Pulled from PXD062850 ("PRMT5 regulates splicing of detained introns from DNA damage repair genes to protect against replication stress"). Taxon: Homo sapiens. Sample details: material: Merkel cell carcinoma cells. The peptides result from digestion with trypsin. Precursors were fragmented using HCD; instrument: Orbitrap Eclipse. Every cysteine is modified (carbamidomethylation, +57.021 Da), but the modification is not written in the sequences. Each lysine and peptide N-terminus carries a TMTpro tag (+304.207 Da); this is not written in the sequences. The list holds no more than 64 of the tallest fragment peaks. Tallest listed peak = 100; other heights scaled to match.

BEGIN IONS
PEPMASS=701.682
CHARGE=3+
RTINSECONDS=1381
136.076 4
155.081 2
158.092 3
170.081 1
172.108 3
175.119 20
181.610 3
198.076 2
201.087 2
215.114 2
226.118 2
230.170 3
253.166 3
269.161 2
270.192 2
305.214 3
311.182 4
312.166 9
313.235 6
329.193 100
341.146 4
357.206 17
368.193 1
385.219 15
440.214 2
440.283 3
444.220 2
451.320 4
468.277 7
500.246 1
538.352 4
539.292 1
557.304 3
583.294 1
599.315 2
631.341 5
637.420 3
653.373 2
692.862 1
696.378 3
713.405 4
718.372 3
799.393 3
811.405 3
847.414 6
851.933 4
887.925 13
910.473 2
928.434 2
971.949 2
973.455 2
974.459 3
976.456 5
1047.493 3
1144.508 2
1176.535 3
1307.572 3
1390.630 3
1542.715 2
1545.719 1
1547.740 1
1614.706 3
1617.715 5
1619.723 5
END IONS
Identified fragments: 175.119 = y1+ | 329.193 = y3+ | 444.220 = y4+ | 713.405 = y6+ | 357.206 = y6++ | 468.277 = b1+ | 631.341 = b2+ | 718.372 = b3+ | 847.414 = b4+ | 976.456 = b5+ | 1047.493 = b6+ | 1176.535 = b7+ | 1390.630 = b9+ | 887.925 = b12++ | 158.092 = y1-NH3+ | 215.114 = y2-NH3+ | 311.182 = y3-H2O+ | 312.166 = y3-NH3+ | 583.294 = y5-NH3+ | 696.378 = y6-NH3+ | 811.405 = y7-NH3+ | 910.473 = y8-NH3+ | 440.283 = a1+ | 155.081 = internal PG | 201.087 = internal EA | 270.192 = internal LR | 385.219 = internal DLR | 500.246 = internal DLRD | 136.076 = Imm-Y | 305.214 = cleaved tag
Possible identities: {"YYSEEAEVDLRDPGR": "99%"}
Formula: C85[13C]7H140N22[15N]2O32 | Calculated monoisotopic mass: 2102.0241 Da | Explained intensity: 73% | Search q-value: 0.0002 | From protein: THO complex subunit 5 (THOC5, Q13769) | Protein positions: 36-50 | Organism: Homo sapiens